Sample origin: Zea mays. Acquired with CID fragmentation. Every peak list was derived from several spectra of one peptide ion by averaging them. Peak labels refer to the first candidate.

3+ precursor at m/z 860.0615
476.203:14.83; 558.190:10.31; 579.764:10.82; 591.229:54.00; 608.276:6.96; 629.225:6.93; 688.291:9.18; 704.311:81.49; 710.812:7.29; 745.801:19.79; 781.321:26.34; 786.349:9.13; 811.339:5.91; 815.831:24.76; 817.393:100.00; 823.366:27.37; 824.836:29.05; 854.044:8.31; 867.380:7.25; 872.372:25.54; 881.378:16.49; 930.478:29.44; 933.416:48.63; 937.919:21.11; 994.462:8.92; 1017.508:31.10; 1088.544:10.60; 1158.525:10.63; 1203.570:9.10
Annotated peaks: y4 (476.203), y5 (591.229), y6 (704.311), y7 (817.393), y8 (930.478), y9 (1017.508), y10 (1088.544), y11 (1203.570), y13(2+) (710.812), y15(2+) (823.366), b6 (786.349), b7 (933.416), b9 (1158.525), b9(2+) (579.764), b10(2+) (608.276), b11(2+) (688.291), b12(2+) (745.801), b13(2+) (781.321), b14(2+) (824.836), b15(2+) (881.378), b16(2+) (937.919), b17(2+) (994.462), b14-H2O(2+) (815.831), b15-H2O(2+) (872.372), p-H2O(3+) (854.044), PQGC[Carbamidomethyl]D internal (558.190), PQGC[Carbamidomethyl]DA internal (629.225)
Likeliest peptide: LLFHDC[Carbamidomethyl]FPQGC[Carbamidomethyl]DASILLDN[Deamidated]GER (near certain, 99%)
Modifications: carbamidomethylation on C6, carbamidomethylation on C11 and deamidation on N19
Calculated mass: 2577.1628 Da
Order taken from the database: L1-C6, P8-Q9, N19-R22